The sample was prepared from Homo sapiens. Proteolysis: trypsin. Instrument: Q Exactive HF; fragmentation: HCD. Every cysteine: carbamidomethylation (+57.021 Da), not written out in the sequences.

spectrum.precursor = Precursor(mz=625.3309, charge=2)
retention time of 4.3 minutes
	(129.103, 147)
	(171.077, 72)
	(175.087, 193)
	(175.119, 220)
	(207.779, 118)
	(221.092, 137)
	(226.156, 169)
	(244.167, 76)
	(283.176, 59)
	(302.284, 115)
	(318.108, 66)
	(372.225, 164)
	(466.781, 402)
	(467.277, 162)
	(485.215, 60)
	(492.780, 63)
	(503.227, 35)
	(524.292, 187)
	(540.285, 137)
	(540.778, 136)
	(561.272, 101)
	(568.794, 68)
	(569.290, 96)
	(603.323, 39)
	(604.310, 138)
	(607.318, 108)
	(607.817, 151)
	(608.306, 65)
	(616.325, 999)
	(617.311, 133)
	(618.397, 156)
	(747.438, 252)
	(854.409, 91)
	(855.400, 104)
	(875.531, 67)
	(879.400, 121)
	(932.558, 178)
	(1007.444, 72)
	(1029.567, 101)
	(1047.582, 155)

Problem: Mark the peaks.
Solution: 616.33 precursor-H2O++, 466.78 y8++, 747.44 y6, 175.12 y1, 175.09 a1, 524.29 y9++, 932.56 y8, 618.40 y5, 1047.58 y9, 1029.57 y9-H2O, 875.53 y7, 318.11 b2, 485.22 b4-H2O, 503.23 b4

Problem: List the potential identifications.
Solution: W[Oxidation]DGKETTIKR
Estimated probability: 90%

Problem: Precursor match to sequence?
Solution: With a calculated m/z of 625.3304, the error comes to +0.8 ppm.

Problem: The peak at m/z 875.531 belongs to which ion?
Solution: The identity of the m/z 875.531 peak is y7: the last 7 residues (KETTIKR), charge 1+.

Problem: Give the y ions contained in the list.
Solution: y1, y5, y6, y7, y8 and y9.